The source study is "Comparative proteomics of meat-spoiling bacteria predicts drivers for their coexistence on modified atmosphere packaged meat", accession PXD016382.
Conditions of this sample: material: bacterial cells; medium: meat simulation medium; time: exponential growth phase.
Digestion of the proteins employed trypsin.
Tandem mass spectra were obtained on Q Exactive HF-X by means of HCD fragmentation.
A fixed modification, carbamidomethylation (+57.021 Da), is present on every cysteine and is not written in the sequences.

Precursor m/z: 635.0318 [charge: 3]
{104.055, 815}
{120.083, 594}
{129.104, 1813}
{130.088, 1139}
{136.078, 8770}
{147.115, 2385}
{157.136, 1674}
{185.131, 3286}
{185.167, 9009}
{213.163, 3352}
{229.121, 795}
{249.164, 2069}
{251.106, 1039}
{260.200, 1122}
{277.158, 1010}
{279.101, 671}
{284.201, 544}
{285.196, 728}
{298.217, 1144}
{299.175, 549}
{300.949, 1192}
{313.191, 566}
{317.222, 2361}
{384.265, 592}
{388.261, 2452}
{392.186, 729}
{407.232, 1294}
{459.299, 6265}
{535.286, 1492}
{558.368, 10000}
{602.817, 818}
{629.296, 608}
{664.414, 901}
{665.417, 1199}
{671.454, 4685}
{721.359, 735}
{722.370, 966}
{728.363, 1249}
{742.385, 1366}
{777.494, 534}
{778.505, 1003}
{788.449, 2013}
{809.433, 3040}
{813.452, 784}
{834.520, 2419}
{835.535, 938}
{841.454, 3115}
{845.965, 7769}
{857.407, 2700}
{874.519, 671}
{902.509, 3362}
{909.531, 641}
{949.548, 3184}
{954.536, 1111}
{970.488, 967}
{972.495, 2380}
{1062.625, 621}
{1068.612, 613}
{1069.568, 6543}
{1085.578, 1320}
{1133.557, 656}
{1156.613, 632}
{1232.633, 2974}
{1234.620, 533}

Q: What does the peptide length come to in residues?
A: Residues: 17.

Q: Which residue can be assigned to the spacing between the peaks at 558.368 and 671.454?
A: Between the peaks lies a gap of 113.086, matching leucine or isoleucine (L/I), for which the residue mass is 113.084.

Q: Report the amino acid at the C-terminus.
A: The residue is lysine (K).

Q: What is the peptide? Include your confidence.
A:
1. VLDDRELLDYLVAAGLK 0.99

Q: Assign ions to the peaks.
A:
y1 147.115
y2 260.200
y3 317.222
y4 388.261
y5 459.299
y6 558.368
y7 671.454
y8 834.520
y9 949.548
y10 1062.625
y14++ 788.449
y15++ 845.965
y16++ 902.509
b2 213.163
b6 728.363
b7 841.454
b8 954.536
b9 1069.568
b9++ 535.286
b10 1232.633
y1-H2O 129.104
y1-NH3 130.088
a2 185.167
a7 813.452
int LD 229.121
int YL-CO 249.164
int DY-CO 251.106
int YL 277.158
int DY 279.101
int LVA 284.201
int VAAG 299.175
int AAGL 313.191
int LDY 392.186
Imm-Y 136.078
Further peaks fit a co-eluting peptide: IALYGVDFLMK (2+, m/z 635.36): b2 185.131, b3 298.217, y7 809.433, y8 972.495, y9 1085.578